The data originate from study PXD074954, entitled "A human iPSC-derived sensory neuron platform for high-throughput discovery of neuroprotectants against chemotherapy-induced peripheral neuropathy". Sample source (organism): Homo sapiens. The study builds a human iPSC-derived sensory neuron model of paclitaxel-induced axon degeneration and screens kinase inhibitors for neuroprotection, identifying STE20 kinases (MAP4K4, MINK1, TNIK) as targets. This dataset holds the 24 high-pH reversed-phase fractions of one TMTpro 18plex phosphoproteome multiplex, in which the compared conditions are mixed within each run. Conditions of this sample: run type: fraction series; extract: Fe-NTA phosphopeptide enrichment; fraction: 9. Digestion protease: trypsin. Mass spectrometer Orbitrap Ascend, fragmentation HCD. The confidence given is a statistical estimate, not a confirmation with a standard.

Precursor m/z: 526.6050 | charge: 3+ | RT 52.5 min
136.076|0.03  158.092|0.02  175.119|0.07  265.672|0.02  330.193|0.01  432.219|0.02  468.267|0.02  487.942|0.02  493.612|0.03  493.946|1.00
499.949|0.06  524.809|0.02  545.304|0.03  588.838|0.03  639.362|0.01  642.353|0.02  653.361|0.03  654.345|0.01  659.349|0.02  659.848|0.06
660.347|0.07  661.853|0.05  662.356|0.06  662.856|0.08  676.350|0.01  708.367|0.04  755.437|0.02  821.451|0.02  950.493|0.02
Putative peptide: [+304.2071]-S[+79.9663]RELYLQER
Estimated confidence: high, 99%
Mods: a TMTpro tag on the N-terminus and phosphorylation on S1
Chemical formula: C59[13C]7H110N17[15N]2O23P
Calculated mass: 1576.7935 Da
Matched intensity: 73%
Backbone bonds with an ion: 6 of 8
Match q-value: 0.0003
Protein: Isoform 2 of 1-phosphatidylinositol 4,5-bisphosphate phosphodiesterase delta-1 (PLCD1, P51178-2)
Position in protein: 12-20
Order not shown by the fragments: S1-R2, Q7-E8
Peak annotations:
136.076|0.03 [Y immonium]  158.092|0.02 [y1-17]  175.119|0.07 [y1]  265.672|0.02 [b2-98(2+)]  330.193|0.01 [b3-98(2+)]  432.219|0.02 [y3]  468.267|0.02 [b5-98(2+)]  487.942|0.02 [?]  493.612|0.03 [?]  493.946|1.00 [p-98(3+)]
499.949|0.06 [?]  524.809|0.02 [b6-98(2+)]  545.304|0.03 [y4]  588.838|0.03 [b7-98(2+)]  639.362|0.01 [?]  642.353|0.02 [?]  653.361|0.03 [b8-98(2+)]  654.345|0.01 [?]  659.349|0.02 [?]  659.848|0.06 [?]
660.347|0.07 [?]  661.853|0.05 [?]  662.356|0.06 [?]  662.856|0.08 [?]  676.350|0.01 [?]  708.367|0.04 [y5]  755.437|0.02 [?]  821.451|0.02 [y6]  950.493|0.02 [y7]